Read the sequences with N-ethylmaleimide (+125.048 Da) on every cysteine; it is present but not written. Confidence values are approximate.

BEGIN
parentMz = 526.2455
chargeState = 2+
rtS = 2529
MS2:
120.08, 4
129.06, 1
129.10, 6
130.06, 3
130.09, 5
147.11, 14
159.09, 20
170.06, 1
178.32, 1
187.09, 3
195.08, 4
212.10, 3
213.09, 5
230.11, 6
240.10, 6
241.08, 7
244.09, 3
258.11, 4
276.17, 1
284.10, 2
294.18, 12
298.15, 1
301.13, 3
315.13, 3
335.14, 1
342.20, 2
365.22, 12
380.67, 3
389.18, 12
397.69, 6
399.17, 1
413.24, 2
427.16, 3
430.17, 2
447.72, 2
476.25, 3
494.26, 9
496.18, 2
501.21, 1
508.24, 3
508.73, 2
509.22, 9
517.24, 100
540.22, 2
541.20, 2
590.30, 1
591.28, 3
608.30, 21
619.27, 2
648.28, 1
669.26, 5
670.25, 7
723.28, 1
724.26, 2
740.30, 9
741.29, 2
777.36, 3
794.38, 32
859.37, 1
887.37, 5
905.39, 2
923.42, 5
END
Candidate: QEWNEAFK
Conf.: 99%
Mass error: -0.6 ppm
Share of listed intensity explained: 85%
Backbone bonds with an ion: 7 of 7
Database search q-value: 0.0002
Residues whose order the peaks leave open: none
Peak assignments: 120.08 F immonium, 129.10 y1-H2O, 130.09 y1-NH3, 147.11 y1, 159.09 W immonium, 230.11 a2, 240.10 b2-H2O, 241.08 b2-NH3, 244.09 NE internal, 258.11 b2, 276.17 y2-H2O, 294.18 y2, 301.13 WN internal, 315.13 NEA internal, 365.22 y3, 389.18 y6-NH3(2+), 397.69 y6(2+), 427.16 b3-NH3, 430.17 EWN internal, 476.25 y4-H2O, 494.26 y4, 501.21 WNEA internal, 517.24 precursor-H2O(2+), 540.22 b4-H2O, 541.20 b4-NH3, 590.30 y5-H2O, 591.28 y5-NH3, 608.30 y5, 669.26 b5-H2O, 670.25 b5-NH3, 740.30 b6-H2O, 741.29 b6-NH3, 777.36 y6-NH3, 794.38 y6, 887.37 b7-H2O, 923.42 y7

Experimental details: Species listed for the study: Yarrowia lipolytica and Rhodotorula toruloides. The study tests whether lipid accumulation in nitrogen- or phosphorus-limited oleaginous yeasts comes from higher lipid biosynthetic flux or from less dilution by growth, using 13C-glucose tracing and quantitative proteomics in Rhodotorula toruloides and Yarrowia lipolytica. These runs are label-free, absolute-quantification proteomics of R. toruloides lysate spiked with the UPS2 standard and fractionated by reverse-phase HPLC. Recorded for this sample: strain: IFO0880; material: cells; method: label-free data-dependent acquisition, Orbitrap Fusion Lumos. Peptides were generated by digestion with trypsin. MS2 fragmentation method: HCD.